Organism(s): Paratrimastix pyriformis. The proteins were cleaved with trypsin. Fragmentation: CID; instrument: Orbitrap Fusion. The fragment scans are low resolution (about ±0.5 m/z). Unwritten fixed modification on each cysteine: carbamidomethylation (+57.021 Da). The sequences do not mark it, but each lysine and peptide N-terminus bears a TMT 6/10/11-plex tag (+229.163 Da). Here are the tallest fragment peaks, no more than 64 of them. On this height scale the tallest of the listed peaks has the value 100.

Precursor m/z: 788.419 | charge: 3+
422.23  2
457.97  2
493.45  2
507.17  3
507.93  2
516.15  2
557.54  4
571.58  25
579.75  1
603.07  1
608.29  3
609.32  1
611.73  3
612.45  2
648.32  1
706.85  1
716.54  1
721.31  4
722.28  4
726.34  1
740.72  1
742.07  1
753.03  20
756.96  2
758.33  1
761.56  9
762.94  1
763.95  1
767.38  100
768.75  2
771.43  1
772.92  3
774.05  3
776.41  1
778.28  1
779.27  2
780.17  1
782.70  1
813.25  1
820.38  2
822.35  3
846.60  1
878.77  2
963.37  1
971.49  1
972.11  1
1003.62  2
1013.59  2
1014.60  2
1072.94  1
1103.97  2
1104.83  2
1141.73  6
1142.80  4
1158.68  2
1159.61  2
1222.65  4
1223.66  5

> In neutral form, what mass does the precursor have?
The neutral mass is 2362.235 Da, from (m/z − 1.00728) × 3.

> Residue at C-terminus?
R (arginine).

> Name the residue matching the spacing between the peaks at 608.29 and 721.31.
The match is leucine or isoleucine (L/I): gap 113.02, residue mass 113.08.

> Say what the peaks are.
608.29 y5 | 721.31 y6 +L | 1222.65 y11 | 611.73 y11²⁺ | 457.97 b4²⁺ | 1141.73 b6 +VQ | 571.58 b6²⁺ | 878.77 b12²⁺ | 609.32 y5 13C | 1142.80 b6 13C

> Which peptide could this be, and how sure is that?
EKPTVQPGM[+15.9949]TVLGESCR [almost certain]

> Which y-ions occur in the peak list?
y5, y6 and y11.